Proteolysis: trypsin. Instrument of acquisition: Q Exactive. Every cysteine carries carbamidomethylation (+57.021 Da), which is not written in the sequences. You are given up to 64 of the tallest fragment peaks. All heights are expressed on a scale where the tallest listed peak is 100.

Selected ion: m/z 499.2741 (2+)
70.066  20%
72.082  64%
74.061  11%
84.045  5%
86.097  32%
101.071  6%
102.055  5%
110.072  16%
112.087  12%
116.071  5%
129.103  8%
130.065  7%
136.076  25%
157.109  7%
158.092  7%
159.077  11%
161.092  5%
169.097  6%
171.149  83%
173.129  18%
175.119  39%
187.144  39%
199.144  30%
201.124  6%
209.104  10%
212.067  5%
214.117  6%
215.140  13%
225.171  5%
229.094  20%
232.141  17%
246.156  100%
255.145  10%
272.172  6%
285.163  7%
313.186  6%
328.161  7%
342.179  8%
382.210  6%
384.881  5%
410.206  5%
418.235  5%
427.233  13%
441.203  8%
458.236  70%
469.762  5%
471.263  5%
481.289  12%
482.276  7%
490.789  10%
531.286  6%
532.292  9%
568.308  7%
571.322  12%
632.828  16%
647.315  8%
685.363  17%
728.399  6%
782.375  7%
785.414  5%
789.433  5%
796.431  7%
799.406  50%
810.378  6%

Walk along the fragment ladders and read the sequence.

A neutral mass of 996.534 Da follows from the precursor at m/z 499.2741 with charge 2+.

In the y series, reading runs from the C-terminus and begins at water plus a proton (19.018):
y1 175.119: +156.101 = R
y2 246.156: +71.037 = A
y4 458.236: +212.080 = a gap consistent with D + P
y5 571.322: +113.086 = L/I
y6 685.363: +114.041 = N
y7 799.406: +114.043 = N
What remains between the final y ion and the whole peptide (MH+)? 198.13 = a mass that would fit V + V

b series read N-terminus first; origin at a proton (1.007):
b2 199.144: +198.137 = a mass that would fit V + V
b3 313.186: +114.042 = N
b4 427.233: +114.047 = N

Putting the steps together: <198.137>NNL<212.080>AR. This is not a full sequence. L = Leu or Ile.

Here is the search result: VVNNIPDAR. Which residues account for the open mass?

198.137: VV, 198.137 by calculation
212.080: PD, 212.080 by calculation
The peptide's calculated mass is 996.535 Da.

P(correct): 99%
Peak labels: Imm-P = 70.066, Imm-V = 72.082, Imm-L/I = 86.097, Imm-R-NH3 = 112.087, y1-H2O = 157.109, y1-NH3 = 158.092, a2 = 171.149, y1 = 175.119, b2 = 199.144, int VN = 214.117, int NN = 229.094, y2 = 246.156, b3 = 313.186, int VNN = 328.161, int NNI = 342.179, b4-NH3 = 410.206, b4 = 427.233, y4 = 458.236, y5 = 571.322, y6 = 685.363, y7-NH3 = 782.375, y7 = 799.406